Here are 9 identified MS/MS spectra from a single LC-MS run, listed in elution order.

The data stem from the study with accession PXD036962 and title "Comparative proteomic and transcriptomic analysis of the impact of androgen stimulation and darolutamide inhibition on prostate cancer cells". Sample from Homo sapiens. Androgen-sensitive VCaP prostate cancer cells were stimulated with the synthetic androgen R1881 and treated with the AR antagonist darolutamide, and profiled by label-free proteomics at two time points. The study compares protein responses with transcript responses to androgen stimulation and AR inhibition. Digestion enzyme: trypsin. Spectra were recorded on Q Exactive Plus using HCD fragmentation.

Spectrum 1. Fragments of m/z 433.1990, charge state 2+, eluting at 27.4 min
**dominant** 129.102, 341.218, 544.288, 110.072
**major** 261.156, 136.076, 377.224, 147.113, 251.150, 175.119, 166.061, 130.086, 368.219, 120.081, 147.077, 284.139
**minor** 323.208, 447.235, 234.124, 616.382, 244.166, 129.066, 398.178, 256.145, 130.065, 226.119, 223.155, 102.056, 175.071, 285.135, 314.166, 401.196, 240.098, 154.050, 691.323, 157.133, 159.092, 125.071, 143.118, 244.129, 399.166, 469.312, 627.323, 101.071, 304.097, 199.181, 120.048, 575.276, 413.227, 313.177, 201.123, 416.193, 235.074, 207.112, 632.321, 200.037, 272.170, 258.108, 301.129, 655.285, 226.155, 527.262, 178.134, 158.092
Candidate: SSM(+15.99)PWNK, probability 0.99
Elemental formula: C37H56N10O12S
Precursor mass error: +4.0 ppm
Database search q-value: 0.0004
Assigned peaks: 147.113 (y1), 261.156 (y2), 447.235 (y3), 544.288 (y4), 691.323 (y5), 175.071 (b2), 129.102 (y1-H2O), 130.086 (y1-NH3), 244.129 (y2-NH3), 527.262 (y4-NH3), 627.323 (y5-CH4SO), 258.108 (b3-CH4SO), 304.097 (b3-H2O), 655.285 (b6-CH4SO), 147.077 (a2), 401.196 (precursor-CH4SO++), 159.092 (imm. W)

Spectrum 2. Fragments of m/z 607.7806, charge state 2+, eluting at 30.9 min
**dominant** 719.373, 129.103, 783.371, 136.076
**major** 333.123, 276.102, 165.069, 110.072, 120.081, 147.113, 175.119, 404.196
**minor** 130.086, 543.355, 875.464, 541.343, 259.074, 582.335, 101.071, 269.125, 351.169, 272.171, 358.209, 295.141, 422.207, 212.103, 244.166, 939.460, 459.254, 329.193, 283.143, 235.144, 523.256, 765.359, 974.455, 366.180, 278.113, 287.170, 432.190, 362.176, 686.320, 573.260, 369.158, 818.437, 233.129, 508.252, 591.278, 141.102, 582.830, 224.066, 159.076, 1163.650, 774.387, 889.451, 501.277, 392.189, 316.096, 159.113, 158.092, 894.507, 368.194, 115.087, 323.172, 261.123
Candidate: M(+15.99)QGVPYTAGM(+15.99)K, probability 0.99
Elemental formula: C51H83N13O17S2
Precursor mass error: -0.4 ppm
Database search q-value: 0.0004
Assigned peaks: 147.113 (y1), 351.169 (y3), 422.207 (y4), 523.256 (y5), 686.320 (y6), 783.371 (y7), 392.189 (y7++), 939.460 (y9), 276.102 (b2), 333.123 (b3), 432.190 (b4), 129.103 (y1-H2O), 130.086 (y1-NH3), 287.170 (y3-CH4SO), 358.209 (y4-CH4SO), 404.196 (y4-H2O), 459.254 (y5-CH4SO), 719.373 (y7-CH4SO), 765.359 (y7-H2O), 818.437 (y8-CH4SO), 875.464 (y9-CH4SO), 212.103 (b2-CH4SO), 259.074 (b2-NH3), 269.125 (b3-CH4SO), 316.096 (b3-NH3), 368.194 (b4-CH4SO), 101.071 (imm. Q), 136.076 (imm. Y)

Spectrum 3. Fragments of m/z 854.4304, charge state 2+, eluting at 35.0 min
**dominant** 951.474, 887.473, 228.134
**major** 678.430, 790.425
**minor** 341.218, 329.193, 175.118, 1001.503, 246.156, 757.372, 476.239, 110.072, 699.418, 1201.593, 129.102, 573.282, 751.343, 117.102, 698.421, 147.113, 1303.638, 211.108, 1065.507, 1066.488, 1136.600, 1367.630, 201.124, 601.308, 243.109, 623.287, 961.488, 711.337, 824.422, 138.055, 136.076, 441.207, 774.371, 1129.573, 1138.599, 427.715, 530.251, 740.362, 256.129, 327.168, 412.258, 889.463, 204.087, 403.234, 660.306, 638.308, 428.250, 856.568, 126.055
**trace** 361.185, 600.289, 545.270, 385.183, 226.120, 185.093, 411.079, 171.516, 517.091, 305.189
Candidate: VQISSQNPPPSPM(+15.99)PGR, probability 0.99
Elemental formula: C72H118N22O24S
Precursor mass error: +3.1 ppm
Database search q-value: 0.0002
Assigned peaks: 175.118 (y1), 329.193 (y3), 573.282 (y5), 660.306 (y6), 427.715 (y8++), 476.239 (y9++), 1065.507 (y10), 1367.630 (y13), 228.134 (b2), 341.218 (b3), 428.250 (b4), 757.372 (b7), 951.474 (b9), 790.425 (y8-CH4SO), 887.473 (y9-CH4SO), 1129.573 (y11-CH4SO), 1303.638 (y13-CH4SO), 211.108 (b2-NH3), 740.362 (b7-NH3), 623.287 (int. PPPSPM(+15.99))

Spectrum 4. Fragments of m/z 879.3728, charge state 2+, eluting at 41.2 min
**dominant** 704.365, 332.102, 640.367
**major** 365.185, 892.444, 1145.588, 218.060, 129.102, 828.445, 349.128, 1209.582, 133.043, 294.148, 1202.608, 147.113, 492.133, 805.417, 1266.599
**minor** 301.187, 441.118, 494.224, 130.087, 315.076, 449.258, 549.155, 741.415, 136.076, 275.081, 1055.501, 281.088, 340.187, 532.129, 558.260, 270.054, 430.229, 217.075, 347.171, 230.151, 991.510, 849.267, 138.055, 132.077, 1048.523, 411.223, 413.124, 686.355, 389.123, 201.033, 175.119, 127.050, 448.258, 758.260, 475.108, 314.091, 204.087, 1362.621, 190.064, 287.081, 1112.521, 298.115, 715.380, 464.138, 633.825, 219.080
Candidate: C(+57.02)GNC(+57.02)GPGYSTPLEAM(+15.99)K, probability 0.99
Elemental formula: C71H112N20O26S3
Precursor mass error: +5.2 ppm
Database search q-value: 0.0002
Assigned peaks: 147.113 (y1), 294.148 (y2), 365.185 (y3), 494.224 (y4), 704.365 (y6), 805.417 (y7), 892.444 (y8), 1055.501 (y9), 1112.521 (y10), 1209.582 (y11), 1266.599 (y12), 218.060 (b2), 332.102 (b3), 492.133 (b4), 549.155 (b5), 129.102 (y1-H2O), 130.087 (y1-NH3), 230.151 (y2-CH4SO), 301.187 (y3-CH4SO), 430.229 (y4-CH4SO), 640.367 (y6-CH4SO), 686.355 (y6-H2O), 741.415 (y7-CH4SO), 828.445 (y8-CH4SO), 991.510 (y9-CH4SO), 1145.588 (y11-CH4SO), 1202.608 (y12-CH4SO), 314.091 (b3-H2O), 315.076 (b3-NH3), 475.108 (b4-NH3), 532.129 (b5-NH3), 849.267 (b8-NH3), 133.043 (a1), 190.064 (a2), 464.138 (a4), 219.080 (int. AM(+15.99)), 275.081 (int. NC(+57.02)), 340.187 (int. PLE), 389.123 (int. GNC(+57.02)G), 411.223 (int. PLEA), 558.260 (int. PLEAM(+15.99)), 136.076 (imm. Y)

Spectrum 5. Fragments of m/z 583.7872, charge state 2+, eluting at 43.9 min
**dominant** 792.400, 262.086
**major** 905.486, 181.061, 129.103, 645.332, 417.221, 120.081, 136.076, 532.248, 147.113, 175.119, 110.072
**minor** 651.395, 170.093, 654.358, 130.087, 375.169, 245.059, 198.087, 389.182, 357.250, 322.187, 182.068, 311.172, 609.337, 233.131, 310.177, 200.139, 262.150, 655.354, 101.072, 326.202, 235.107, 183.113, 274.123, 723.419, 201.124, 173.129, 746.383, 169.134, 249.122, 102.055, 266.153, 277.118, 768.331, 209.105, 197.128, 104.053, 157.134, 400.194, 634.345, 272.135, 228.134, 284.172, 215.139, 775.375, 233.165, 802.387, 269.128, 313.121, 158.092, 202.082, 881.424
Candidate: NM(+15.99)IFIDQNR, probability 0.99
Elemental formula: C49H79N15O16S
Precursor mass error: +4.2 ppm
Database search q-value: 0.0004
Assigned peaks: 175.119 (y1), 417.221 (y3), 532.248 (y4), 645.332 (y5), 792.400 (y6), 905.486 (y7), 262.086 (b2), 375.169 (b3), 158.092 (y1-NH3), 272.135 (y2-NH3), 400.194 (y3-NH3), 775.375 (y6-NH3), 198.087 (b2-CH4SO), 245.059 (b2-NH3), 311.172 (b3-CH4SO), 101.072 (imm. Q), 104.053 (imm. M), 120.081 (imm. F)

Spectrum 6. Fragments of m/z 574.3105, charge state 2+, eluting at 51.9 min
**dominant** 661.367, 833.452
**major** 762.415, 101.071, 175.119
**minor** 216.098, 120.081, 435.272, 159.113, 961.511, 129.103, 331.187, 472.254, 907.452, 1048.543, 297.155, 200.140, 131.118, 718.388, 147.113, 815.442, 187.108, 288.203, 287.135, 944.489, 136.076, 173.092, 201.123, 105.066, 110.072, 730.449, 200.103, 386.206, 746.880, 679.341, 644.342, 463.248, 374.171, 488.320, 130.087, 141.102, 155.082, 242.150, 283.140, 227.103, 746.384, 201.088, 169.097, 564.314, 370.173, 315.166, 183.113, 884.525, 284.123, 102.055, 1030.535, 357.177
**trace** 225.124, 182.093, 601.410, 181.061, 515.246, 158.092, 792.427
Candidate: VSQATPEFLR, probability 0.99
Elemental formula: C51H82N14O16
Precursor mass error: +2.7 ppm
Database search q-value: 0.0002
Assigned peaks: 175.119 (y1), 288.203 (y2), 435.272 (y3), 564.314 (y4), 661.367 (y5), 331.187 (y5++), 762.415 (y6), 833.452 (y7), 961.511 (y8), 1048.543 (y9), 187.108 (b2), 315.166 (b3), 386.206 (b4), 158.092 (y1-NH3), 644.342 (y5-NH3), 815.442 (y7-H2O), 944.489 (y8-NH3), 472.254 (y8-H2O++), 1030.535 (y9-H2O), 169.097 (b2-H2O), 297.155 (b3-H2O), 159.113 (a2), 155.082 (int. AT-H2O), 173.092 (int. AT), 200.103 (int. QA), 216.098 (int. SQ), 227.103 (int. PE), 287.135 (int. SQA), 374.171 (int. PEF), 101.071 (imm. Q), 102.055 (imm. E), 120.081 (imm. F)

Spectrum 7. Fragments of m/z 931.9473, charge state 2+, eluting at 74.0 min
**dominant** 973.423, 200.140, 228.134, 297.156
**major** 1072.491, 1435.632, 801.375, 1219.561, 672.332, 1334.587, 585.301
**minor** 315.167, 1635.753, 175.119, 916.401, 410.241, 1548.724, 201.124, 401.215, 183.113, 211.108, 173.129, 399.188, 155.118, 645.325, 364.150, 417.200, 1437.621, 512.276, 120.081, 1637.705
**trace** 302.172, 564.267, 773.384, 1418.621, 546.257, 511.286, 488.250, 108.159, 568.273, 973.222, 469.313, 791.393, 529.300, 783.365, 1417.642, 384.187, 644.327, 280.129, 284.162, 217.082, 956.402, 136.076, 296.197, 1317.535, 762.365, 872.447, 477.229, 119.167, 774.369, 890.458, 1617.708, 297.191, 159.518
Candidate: NLSLTDFVGDESPSPER, probability 0.99
Elemental formula: C79H123N21O31
Precursor mass error: +5.7 ppm
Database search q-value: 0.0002
Assigned peaks: 175.119 (y1), 401.215 (y3), 488.250 (y4), 585.301 (y5), 672.332 (y6), 801.375 (y7), 916.401 (y8), 973.423 (y9), 1072.491 (y10), 1219.561 (y11), 1334.587 (y12), 1435.632 (y13), 1548.724 (y14), 1635.753 (y15), 228.134 (b2), 315.167 (b3), 529.300 (b5), 644.327 (b6), 791.393 (b7), 890.458 (b8), 384.187 (y3-NH3), 568.273 (y5-NH3), 783.365 (y7-H2O), 956.402 (y9-NH3), 1418.621 (y13-NH3), 211.108 (b2-NH3), 297.156 (b3-H2O), 410.241 (b4-H2O), 511.286 (b5-H2O), 512.276 (b5-NH3), 773.384 (b7-H2O), 774.369 (b7-NH3), 872.447 (b8-H2O), 200.140 (a2), 173.129 (int. LS-CO), 183.113 (int. LS-H2O), 201.124 (int. LS), 217.082 (int. TD), 284.162 (int. SLT-H2O), 302.172 (int. SLT), 364.150 (int. TDF), 417.200 (int. SLTD), 120.081 (imm. F)

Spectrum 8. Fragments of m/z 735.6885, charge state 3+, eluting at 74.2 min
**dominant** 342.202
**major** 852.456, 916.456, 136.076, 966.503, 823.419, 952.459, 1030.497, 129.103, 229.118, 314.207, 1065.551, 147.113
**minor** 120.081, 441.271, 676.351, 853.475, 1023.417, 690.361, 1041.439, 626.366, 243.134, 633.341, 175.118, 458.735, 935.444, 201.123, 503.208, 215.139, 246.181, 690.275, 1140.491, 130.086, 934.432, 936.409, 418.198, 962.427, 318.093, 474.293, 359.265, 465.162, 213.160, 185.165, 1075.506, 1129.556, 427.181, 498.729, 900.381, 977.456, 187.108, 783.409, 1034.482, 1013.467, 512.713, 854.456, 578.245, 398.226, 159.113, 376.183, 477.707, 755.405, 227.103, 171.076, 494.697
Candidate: KM(+15.99)DQGNYTSVLEFSDDIVK, probability 0.99
Elemental formula: C95H149N23O35S
Precursor mass error: +5.9 ppm
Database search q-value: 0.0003
Assigned peaks: 147.113 (y1), 246.181 (y2), 359.265 (y3), 474.293 (y4), 676.351 (y6), 823.419 (y7), 952.459 (y8), 1065.551 (y9), 690.275 (b6), 427.181 (b7++), 477.707 (b8++), 1041.439 (b9), 1140.491 (b10), 129.103 (y1-H2O), 130.086 (y1-NH3), 935.444 (y8-NH3), 1023.417 (b9-H2O), 512.713 (b9-NH3++), 318.093 (int. SDD), 342.202 (int. VLE), 465.162 (int. FSDD), 120.081 (imm. F), 136.076 (imm. Y)

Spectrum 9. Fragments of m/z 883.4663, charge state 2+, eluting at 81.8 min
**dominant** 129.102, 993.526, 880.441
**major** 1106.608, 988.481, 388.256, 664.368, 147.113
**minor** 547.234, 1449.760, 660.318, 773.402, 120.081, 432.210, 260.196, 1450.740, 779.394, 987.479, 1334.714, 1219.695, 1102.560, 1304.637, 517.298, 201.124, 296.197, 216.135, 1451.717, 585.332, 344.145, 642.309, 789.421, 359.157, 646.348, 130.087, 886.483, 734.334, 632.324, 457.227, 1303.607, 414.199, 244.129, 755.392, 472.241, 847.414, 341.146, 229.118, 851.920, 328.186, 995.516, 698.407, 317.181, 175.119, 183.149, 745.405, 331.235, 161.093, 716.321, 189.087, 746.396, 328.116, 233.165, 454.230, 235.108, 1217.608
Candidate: TSKDDLLLTDFEGALK, probability 0.99
Elemental formula: C78H128N18O28
Precursor mass error: +2.0 ppm
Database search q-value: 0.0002
Assigned peaks: 147.113 (y1), 260.196 (y2), 331.235 (y3), 388.256 (y4), 517.298 (y5), 664.368 (y6), 779.394 (y7), 880.441 (y8), 993.526 (y9), 1106.608 (y10), 1219.695 (y11), 1334.714 (y12), 1449.760 (y13), 789.421 (y14++), 189.087 (b2), 317.181 (b3), 432.210 (b4), 547.234 (b5), 660.318 (b6), 773.402 (b7), 886.483 (b8), 1102.560 (b10), 129.102 (y1-H2O), 130.087 (y1-NH3), 646.348 (y6-H2O), 414.199 (b4-H2O), 642.309 (b6-H2O), 755.392 (b7-H2O), 161.093 (a2), 632.324 (a6), 745.405 (a7), 201.124 (int. DL-CO), 216.135 (int. SK), 229.118 (int. DL), 244.129 (int. KD), 344.145 (int. DDL), 359.157 (int. KDD), 457.227 (int. DDLL), 472.241 (int. KDDL), 120.081 (imm. F)